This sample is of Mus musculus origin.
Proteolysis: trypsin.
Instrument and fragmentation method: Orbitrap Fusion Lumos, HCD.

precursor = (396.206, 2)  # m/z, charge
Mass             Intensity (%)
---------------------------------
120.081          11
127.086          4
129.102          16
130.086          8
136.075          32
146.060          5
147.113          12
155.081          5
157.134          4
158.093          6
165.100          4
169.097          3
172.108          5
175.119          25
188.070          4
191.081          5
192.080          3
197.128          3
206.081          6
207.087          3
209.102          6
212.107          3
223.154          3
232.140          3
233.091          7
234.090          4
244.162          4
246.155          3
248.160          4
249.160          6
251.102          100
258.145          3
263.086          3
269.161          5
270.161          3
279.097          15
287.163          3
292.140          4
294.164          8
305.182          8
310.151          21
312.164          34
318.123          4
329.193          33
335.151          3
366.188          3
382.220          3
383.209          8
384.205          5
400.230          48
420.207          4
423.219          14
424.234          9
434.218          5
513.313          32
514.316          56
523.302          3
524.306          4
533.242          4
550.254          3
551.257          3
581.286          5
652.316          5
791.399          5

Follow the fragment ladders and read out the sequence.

Converting the precursor at m/z 396.206 (2+) to neutral mass gives 790.397 Da.

Beginning at water plus a proton (19.018), read the y ions from the C-terminus:
y1 175.119: +156.101 = R
y2 232.140: +57.021 = G
y3 329.193: +97.053 = P
y4 400.230: +71.037 = A
y5 513.313: +113.083 = L/I
Mass difference, last y ion to MH+: 278.09 = a mass that would fit D + Y, or F + M, or M + M(+15.99)

Sequence with mass gaps: [278.09 Da]LAPGR. L = Leu or Ile.

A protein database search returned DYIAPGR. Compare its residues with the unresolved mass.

278.09 Da is DY, whose residues add up to 278.090.
Whole peptide: calculated 790.397 Da, measured 790.397.

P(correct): 99%
Explained peaks: 127.086 internal-PG-CO, 136.075 immonium Y, 155.081 internal-PG, 158.093 y1-NH3, 169.097 internal-AP, 175.119 y1, 232.140 y2, 251.102 a2, 279.097 b2, 312.164 y3-NH3, 329.193 y3, 382.220 y4-H2O, 400.230 y4, 513.313 y5, 791.399 parent